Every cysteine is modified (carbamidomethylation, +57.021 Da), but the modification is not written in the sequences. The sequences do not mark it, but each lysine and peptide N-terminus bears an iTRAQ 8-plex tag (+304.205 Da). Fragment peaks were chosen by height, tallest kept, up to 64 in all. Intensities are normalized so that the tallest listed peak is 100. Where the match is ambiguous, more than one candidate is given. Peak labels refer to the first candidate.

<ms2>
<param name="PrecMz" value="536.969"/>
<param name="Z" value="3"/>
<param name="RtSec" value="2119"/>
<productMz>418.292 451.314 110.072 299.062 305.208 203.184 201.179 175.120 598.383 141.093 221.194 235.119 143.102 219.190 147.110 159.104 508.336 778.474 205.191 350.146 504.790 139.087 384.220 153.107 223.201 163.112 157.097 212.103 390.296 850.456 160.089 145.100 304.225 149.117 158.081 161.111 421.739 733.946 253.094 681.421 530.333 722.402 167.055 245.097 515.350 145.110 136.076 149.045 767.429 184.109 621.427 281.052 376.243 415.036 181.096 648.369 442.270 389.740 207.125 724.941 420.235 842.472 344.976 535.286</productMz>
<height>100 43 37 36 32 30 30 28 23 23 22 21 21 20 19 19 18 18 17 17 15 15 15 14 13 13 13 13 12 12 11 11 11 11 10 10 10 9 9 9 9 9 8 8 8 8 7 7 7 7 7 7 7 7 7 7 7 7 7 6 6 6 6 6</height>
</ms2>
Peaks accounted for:
451.314 y1
598.383 y2
842.472 y4
421.739 y4++
418.292 b1
515.350 b2
767.429 b4
384.220 b4++
681.421 y3-CH4SO
778.474 y4-CH4SO
389.740 y4-CH4SO++
390.296 a1
350.146 int(PHD)
110.072 H immonium
Peptide matches: {"LPHDPM[+15.9949]FK": "likely, 80%", "LPHDP[+15.9949]MFK": "unlikely, 20%"}
Measured neutral mass: 1607.885 Da

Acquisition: This one is from Sus scrofa domesticus. Recorded for this sample: run type: fraction series; strain: Duroc x Landrace x Large White crossbred; material: longissimus dorsi skeletal muscle; multiplexed diets: control (1.31% lysine), lysine deficiency (0.83% lysine), lysine rescue, pooled reference; fraction: 14. Protein cleavage by trypsin. Spectra from Orbitrap Fusion, fragmentation method HCD.